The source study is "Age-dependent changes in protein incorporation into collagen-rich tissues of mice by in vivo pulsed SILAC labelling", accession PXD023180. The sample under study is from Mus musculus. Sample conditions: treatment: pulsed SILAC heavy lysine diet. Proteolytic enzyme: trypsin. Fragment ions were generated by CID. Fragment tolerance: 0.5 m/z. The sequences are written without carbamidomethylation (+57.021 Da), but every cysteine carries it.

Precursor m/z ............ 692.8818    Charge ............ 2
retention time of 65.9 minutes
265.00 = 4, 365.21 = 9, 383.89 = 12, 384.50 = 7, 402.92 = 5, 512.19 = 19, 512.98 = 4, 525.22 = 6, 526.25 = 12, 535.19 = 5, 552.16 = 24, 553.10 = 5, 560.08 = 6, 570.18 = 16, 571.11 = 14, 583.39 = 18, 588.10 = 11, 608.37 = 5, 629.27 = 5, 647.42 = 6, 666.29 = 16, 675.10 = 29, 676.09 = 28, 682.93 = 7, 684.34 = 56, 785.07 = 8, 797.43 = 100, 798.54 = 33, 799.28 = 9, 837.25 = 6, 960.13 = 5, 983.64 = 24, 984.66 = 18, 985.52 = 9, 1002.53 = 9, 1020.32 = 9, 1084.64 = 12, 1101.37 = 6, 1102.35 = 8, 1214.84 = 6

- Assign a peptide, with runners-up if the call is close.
  EGNTWLTAFVLK(+6.02)
Probability correct: 0.99

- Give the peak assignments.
  365.21  y3
512.19  y4
583.39  y5
684.34  y6
797.43  y7
983.64  y8
1084.64  y9
588.10  b5
1020.32  b9
666.29  y6-H2O
383.89  b4-H2O
570.18  b5-H2O
1002.53  b9-H2O
1101.37  b10-H2O
1102.35  b10-NH3
560.08  a5
798.54  y7 M+1
984.66  y8 M+1